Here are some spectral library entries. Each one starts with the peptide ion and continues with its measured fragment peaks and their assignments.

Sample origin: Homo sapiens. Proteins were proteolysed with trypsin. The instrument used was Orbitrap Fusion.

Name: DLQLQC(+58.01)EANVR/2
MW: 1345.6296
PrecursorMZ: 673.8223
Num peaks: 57
116.508 25
120.080 30
129.103 52
129.808 26
130.065 31
131.364 25
136.075 91
147.113 42
170.638 31
173.700 26
175.119 209 y1
183.113 59
197.129 100
201.123 844 a2
214.155 65 int(LQ-CO)
224.139 45
225.124 75
229.095 37
229.118 455 b2
242.150 166 int(LQ)
246.146 132
270.146 35
274.189 64 y2
280.084 31
290.084 33 int(QC(+58.01))
291.066 32 int(C(+58.01)E)
339.168 83 b3-H2O
353.184 75
357.178 512 b3
388.232 83 y3
430.192 45 y7-H2O++
459.269 271 y4
460.265 50
468.221 55
470.263 76 b4
480.510 38
480.593 47
550.764 228 y9-H2O++
560.283 168
563.905 35
588.312 218 y5
617.587 39
625.455 36
659.349 58
682.293 36
747.825 45
749.328 859 y6
822.413 75
859.378 143 y7-H2O
860.366 304 y7-NH3
861.389 65
877.387 999 y7
955.424 72
978.453 49
990.472 949 y8
1101.506 156 y9-NH3
1118.534 174 y9
Estimated confidence: confident, 99%

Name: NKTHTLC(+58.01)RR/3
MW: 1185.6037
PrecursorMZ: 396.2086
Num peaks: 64
110.071 418 Imm-H
112.086 112 Imm-R-NH3
129.102 999
147.113 84
151.088 69
157.109 74 y1-H2O
167.094 63
175.119 484 y1
184.108 191
187.108 80
195.088 128
196.108 126
198.124 85
209.092 400
226.119 117 b2-NH3
239.114 401 int(TH)
243.147 70 b2
353.689 218 y5++
355.522 54
355.851 61
361.523 176
378.854 69
404.699 117
413.214 133 y6-H2O++
413.708 131 y6-NH3++
422.218 425 y6++
450.731 106
455.227 64
455.724 130
463.738 190 y7-H2O++
472.742 682 y7++
475.207 130 y3-NH3
477.735 98
492.239 69 y3
528.280 76 y8-NH3++
536.791 126 y8++
541.784 113
550.268 72
588.295 89 y4-NH3
605.323 73 y4
614.380 77
646.343 92
669.321 68
687.329 77
689.343 217 y5-NH3
706.370 71 y5
773.558 62
785.335 58
788.373 64
792.423 73
794.757 63
797.021 55
800.351 77
801.002 80
802.667 60
804.295 70
835.450 79
836.549 69
839.897 55
857.548 63
858.130 133
863.072 62
866.499 62
1016.649 59
Estimated confidence: confident, 99%

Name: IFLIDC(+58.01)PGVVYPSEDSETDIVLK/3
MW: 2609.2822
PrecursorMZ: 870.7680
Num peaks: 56
110.071 40
117.892 31
120.081 116 Imm-F
121.371 36
129.102 104 y1-H2O
130.086 63 y1-NH3
136.075 999 Imm-Y
147.113 151 y1
157.097 75 int(GV)
167.081 60 int(PS-H2O)
171.019 46
173.495 390
185.092 151 int(PS)
233.164 254 a2
254.150 142 int(PGV)
260.197 189 y2
261.160 370 b2
296.126 118
325.224 90
353.217 87 int(PGVV)
359.267 121 y3
374.245 269 b3
415.164 74 int(C(+58.01)PGV)
429.160 159 int(PSED)
472.348 105 y4
481.601 89
481.694 80
514.232 80
530.197 113
602.356 107 b5
629.257 77
643.263 68
650.290 132
666.833 769 y12++
688.432 143 y6
742.342 71
748.368 285 y13++
763.378 97 b6
861.315 251
903.423 105
904.500 242 y8
917.449 241 b8
924.474 94 y17++
974.391 90
1002.495 137 y9-NH3
1003.504 169 y9-NH3 isotope
1016.512 328 b9
1019.523 262 y9
1115.582 167 b10
1148.570 122 y10
1149.577 141 y10 isotope
1235.607 271 y11
1332.654 691 y12
1334.641 136
1495.711 83 y13
1496.730 107
Estimated confidence: confident, 99%